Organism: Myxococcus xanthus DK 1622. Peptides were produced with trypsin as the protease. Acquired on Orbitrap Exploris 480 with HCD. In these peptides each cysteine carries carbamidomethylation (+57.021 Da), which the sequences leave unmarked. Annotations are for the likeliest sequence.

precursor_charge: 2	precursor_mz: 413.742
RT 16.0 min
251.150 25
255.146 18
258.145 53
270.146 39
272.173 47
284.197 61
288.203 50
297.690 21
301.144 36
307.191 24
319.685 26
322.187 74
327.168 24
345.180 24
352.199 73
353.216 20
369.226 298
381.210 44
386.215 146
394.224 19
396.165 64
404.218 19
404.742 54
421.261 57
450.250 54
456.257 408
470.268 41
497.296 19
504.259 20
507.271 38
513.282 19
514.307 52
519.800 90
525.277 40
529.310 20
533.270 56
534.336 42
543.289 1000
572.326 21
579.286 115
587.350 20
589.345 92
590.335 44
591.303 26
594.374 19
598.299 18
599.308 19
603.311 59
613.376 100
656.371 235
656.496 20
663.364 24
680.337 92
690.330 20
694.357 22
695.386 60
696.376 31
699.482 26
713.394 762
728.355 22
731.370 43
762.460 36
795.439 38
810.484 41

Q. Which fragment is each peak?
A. 272.173: y2+ +PR | 369.226: y3+ +P | 456.257: y4+ +S | 543.289: y5+ +S | 656.371: y6+ +L | 713.394: y7+ +G | 284.197: b3+ +LGL | 255.146: y2-NH3+ | 352.199: y3-NH3+ | 525.277: y5-H2O+ | 319.685: y6-H2O++ | 695.386: y7-H2O+ | 353.216: b4-H2O+ | 404.742: parent-H2O++ | 258.145: GLS internal | 345.180: GLSS internal

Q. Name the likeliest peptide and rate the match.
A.
#1 LGLSSPPR: firm